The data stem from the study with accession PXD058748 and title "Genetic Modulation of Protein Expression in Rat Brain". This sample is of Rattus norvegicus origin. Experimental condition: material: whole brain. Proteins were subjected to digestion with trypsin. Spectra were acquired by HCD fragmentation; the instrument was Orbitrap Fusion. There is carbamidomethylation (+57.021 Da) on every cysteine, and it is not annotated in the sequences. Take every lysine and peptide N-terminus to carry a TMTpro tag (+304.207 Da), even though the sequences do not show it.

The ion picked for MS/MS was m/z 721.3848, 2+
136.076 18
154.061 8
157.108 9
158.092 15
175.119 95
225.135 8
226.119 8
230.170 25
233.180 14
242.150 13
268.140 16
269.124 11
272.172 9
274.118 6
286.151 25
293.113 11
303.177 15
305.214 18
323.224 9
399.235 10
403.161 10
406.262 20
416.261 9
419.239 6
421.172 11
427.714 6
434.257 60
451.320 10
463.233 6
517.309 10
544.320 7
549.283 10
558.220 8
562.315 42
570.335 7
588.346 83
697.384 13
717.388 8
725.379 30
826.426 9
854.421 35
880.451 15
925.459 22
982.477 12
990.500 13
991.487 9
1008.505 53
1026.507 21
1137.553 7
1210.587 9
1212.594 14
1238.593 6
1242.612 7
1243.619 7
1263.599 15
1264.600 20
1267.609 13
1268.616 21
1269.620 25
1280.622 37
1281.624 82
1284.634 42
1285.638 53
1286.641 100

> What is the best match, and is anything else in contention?
EQYEATIQR
Match confidence: 99%

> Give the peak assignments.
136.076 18 Y immonium
154.061 8 unknown
157.108 9 y1-H2O
158.092 15 y1-NH3
175.119 95 y1
225.135 8 unknown
226.119 8 unknown
230.170 25 unknown
233.180 14 unknown
242.150 13 internal IQ
268.140 16 unknown
269.124 11 unknown
272.172 9 unknown
274.118 6 unknown
286.151 25 y2-NH3
293.113 11 internal YE
303.177 15 y2
305.214 18 whole tag
323.224 9 unknown
399.235 10 y3-NH3
403.161 10 internal QYE-H2O
406.262 20 a1
416.261 9 y3
419.239 6 unknown
421.172 11 internal QYE
427.714 6 unknown
434.257 60 b1
451.320 10 unknown
463.233 6 unknown
517.309 10 y4
544.320 7 unknown
549.283 10 unknown
558.220 8 unknown
562.315 42 b2
570.335 7 y5-H2O
588.346 83 y5
697.384 13 a3
717.388 8 y6
725.379 30 b3
826.426 9 a4
854.421 35 b4
880.451 15 y7
925.459 22 b5
982.477 12 unknown
990.500 13 y8-H2O
991.487 9 y8-NH3
1008.505 53 y8
1026.507 21 b6
1137.553 7 unknown
1210.587 9 unknown
1212.594 14 unknown
1238.593 6 unknown
1242.612 7 unknown
1243.619 7 unknown
1263.599 15 unknown
1264.600 20 unknown
1267.609 13 unknown
1268.616 21 unknown
1269.620 25 unknown
1280.622 37 unknown
1281.624 82 unknown
1284.634 42 unknown
1285.638 53 unknown
1286.641 100 unknown

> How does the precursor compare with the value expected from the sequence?
Theoretical m/z 721.3840; mass error +1.2 ppm.

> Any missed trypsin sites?
None present.